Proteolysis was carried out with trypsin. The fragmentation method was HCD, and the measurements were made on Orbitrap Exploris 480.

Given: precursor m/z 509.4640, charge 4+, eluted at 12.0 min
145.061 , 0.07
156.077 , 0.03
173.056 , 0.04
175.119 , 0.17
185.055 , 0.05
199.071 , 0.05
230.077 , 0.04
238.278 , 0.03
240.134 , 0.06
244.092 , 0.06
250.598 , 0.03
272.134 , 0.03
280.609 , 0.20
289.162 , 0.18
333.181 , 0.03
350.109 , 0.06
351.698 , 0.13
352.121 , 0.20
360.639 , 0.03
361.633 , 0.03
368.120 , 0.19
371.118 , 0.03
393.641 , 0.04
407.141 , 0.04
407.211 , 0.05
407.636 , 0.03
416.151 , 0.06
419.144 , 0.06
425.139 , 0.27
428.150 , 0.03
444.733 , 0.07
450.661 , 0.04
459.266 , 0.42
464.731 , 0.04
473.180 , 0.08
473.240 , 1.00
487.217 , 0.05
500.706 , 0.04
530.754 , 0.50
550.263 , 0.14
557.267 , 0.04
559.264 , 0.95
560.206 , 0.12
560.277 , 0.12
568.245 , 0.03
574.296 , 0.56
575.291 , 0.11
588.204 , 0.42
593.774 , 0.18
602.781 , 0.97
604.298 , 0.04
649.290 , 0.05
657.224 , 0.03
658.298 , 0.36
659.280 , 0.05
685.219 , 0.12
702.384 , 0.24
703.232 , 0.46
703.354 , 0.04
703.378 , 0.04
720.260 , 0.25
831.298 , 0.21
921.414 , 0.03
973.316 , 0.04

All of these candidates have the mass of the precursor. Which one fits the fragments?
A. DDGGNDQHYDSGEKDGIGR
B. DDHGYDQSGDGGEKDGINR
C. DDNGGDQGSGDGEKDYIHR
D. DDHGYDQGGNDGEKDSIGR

Final answer: B, DDHGYDQSGDGGEKDGINR. The b and y ions that match come to 1 for A, 18 for B, 2 for C and 10 for D.

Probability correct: 99%
Fragment ions: [(473.240, "y9++"), (602.781, "y12++"), (559.264, "y11++"), (574.296, "y5"), (530.754, "y10++"), (703.232, "b6"), (588.204, "b5"), (459.266, "y4"), (658.298, "y13-NH3++"), (425.139, "b4"), (702.384, "y6"), (831.298, "b7"), (352.121, "b6++"), (368.120, "b3"), (593.774, "y12-H2O++"), (289.162, "y2"), (175.119, "y1"), (550.263, "y11-H2O++"), (351.698, "y6++"), (560.206, "a5"), (685.219, "b6-H2O"), (473.180, "int DHGY"), (145.061, "int SG"), (444.733, "y8++"), (244.092, "int DQ"), (350.109, "b3-H2O"), (416.151, "b7++"), (407.211, "y7-H2O++"), (450.661, "b8-H2O++"), (173.056, "int GD"), (407.141, "b7-H2O++"), (230.077, "int GDG"), (464.731, "y9-NH3++"), (557.267, "y5-NH3"), (407.636, "b7-NH3++"), (272.134, "y2-NH3")]